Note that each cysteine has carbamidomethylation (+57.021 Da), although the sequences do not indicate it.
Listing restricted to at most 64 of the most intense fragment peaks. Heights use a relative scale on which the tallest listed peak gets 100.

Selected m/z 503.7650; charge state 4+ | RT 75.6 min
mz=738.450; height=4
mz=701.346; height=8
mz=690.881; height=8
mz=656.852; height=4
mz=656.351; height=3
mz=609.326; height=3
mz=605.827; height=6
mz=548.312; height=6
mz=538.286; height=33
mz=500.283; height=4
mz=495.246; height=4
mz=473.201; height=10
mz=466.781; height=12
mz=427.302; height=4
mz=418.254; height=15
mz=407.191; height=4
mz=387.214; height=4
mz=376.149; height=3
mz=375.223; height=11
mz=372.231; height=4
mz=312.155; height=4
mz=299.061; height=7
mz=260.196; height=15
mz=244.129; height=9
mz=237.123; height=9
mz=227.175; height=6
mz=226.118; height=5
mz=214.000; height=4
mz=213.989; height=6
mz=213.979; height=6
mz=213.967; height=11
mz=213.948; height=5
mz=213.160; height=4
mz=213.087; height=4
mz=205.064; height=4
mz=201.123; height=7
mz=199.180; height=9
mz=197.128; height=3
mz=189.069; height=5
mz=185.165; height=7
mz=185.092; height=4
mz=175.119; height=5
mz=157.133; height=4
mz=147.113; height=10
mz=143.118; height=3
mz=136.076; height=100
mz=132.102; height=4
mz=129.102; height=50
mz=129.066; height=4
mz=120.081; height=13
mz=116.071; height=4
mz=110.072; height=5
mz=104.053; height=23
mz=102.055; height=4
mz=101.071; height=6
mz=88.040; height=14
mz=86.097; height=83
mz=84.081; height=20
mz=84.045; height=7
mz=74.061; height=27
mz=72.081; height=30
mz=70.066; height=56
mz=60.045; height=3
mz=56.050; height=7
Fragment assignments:
ion	m/z
y1	132.102
y2	260.196
y3	375.223
y4	538.286
y5	701.346
b4	427.302
b7	738.450
b8++	418.254
b9++	466.781
b10++	548.312
b11++	605.827
b12++	656.351
int PD-CO	185.092
int VP	197.128
int PD	213.087
int DK	244.129
int PDV	312.155
int PYD	376.149
int YDK	407.191
int PPYD	473.201
imm. P	70.066
imm. V	72.081
imm. T	74.061
imm. K-NH3	84.081
imm. L/I	86.097
imm. D	88.040
imm. Y	136.076
b12++ 13C	656.852
Call: KGLKPDVPPYDTYYDKL, probability 99%
Modifications: none; Chemical formula: C95H142N20O28; Mass error: +0.3 ppm; Matched intensity: 65%; Bond coverage: 11 of 16; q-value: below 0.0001; Protein: Elongation factor 2 (CNAG_06840, J9VJJ6); Residues: 822-838; Taxon: Cryptococcus neoformans

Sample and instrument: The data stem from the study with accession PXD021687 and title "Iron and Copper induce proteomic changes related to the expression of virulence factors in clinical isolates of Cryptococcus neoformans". The sample was prepared from Cryptococcus neoformans VNI. Experimental condition: strain: clinical isolate 2807 (VNI); material: cytoplasmic protein extract of yeast cells; medium: minimal medium. The sample was digested using trypsin. Which instrument? Q Exactive HF.